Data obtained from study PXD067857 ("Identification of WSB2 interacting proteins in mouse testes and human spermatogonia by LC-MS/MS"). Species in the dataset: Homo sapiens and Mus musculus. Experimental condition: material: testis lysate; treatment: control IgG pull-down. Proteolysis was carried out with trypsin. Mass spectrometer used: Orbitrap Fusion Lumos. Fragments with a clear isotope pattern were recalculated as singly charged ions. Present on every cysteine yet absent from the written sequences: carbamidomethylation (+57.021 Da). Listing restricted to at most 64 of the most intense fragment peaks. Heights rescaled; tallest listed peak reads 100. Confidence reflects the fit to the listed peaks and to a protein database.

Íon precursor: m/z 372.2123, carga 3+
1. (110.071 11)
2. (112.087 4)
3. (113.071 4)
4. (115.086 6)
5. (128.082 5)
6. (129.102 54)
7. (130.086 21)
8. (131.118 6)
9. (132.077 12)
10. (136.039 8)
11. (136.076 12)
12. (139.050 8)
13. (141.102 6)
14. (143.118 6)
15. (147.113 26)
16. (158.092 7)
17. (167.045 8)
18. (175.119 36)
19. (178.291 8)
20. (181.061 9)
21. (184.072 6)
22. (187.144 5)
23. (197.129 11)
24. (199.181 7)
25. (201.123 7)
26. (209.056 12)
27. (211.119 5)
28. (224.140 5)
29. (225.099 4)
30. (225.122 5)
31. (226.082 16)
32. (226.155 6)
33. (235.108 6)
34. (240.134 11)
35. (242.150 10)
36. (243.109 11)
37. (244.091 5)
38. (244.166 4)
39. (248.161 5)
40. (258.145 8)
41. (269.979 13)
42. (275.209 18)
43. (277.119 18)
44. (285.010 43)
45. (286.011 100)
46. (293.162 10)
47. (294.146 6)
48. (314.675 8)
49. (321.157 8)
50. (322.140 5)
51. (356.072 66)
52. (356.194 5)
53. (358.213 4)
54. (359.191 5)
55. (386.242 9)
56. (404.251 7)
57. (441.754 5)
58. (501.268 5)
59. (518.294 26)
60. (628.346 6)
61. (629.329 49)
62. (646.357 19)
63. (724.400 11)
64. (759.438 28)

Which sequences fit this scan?
* NQILQNEKK	99%

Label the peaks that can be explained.
y1-H2O 129.102; y1-NH3 130.086; y1 147.113; b2-H2O 225.099; b2-NH3 226.082; b2 243.109; y2 275.209; y5-H2O++ 314.675; b3 356.194; y3-H2O 386.242; y3 404.251; y4-NH3 501.268; y4 518.294; y5-H2O 628.346; y5-NH3 629.329; y5 646.357; y6 759.438

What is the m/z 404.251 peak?
m/z 404.251, ion y3, the last 3 residues (EKK), charge 1+.

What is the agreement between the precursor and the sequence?
Error in ppm: +0.8 (calculated m/z 372.2120).